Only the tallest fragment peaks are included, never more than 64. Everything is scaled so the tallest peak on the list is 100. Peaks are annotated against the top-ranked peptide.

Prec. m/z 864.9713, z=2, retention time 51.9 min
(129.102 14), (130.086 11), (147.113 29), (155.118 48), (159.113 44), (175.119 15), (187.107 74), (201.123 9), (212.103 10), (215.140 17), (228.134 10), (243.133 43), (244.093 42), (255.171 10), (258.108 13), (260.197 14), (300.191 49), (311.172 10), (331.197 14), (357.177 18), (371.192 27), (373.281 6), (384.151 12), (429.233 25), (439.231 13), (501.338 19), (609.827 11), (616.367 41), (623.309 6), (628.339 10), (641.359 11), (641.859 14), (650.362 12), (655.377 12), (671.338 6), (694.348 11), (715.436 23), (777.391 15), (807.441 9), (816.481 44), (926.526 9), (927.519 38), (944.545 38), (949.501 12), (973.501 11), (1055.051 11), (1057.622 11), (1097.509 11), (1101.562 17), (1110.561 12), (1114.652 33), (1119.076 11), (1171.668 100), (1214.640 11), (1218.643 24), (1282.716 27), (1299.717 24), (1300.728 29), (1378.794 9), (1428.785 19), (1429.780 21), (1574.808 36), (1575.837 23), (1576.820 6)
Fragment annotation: y1-H2O at 129.102, y1-NH3 at 130.086, y1 at 147.113, a2 at 159.113, b2 at 187.107, internal-TV at 201.123, internal-IE-CO at 215.140, internal-GGI at 228.134, internal-IE at 243.133, internal-DQ at 244.093, internal-EQ at 258.108, y2 at 260.197, b3 at 300.191, internal-DQL at 357.177, internal-IEQ at 371.192, y3 at 373.281, b4 at 429.233, y4 at 501.338, y5 at 616.367, y12-H2O++ at 641.359, y12-NH3++ at 641.859, y12++ at 650.362, b7 at 671.338, y6 at 715.436, y7 at 816.481, y8-H2O at 926.526, y8-NH3 at 927.519, y8 at 944.545, y9 at 1057.622, y10 at 1114.652, y11 at 1171.668, y12-NH3 at 1282.716, y12 at 1299.717, y12 iso1 at 1300.728, y13 at 1428.785, y13 iso1 at 1429.780
Assignment: SVIEQGGIQTVDQLIK selected as M+1
Probability correct: 75%
Lower-ranked matches: SVIEQ[Deamidated]GGIQTVDQLIK (15%)
From protein: Programmed cell death 6-interacting protein (PDCD6IP, Q8WUM4) | Location: 423-438 | Observed mass: 1727.928 Da (M+1 peak)

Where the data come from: The material is from Homo sapiens. Protease for the digest: trypsin. Fragmented by HCD.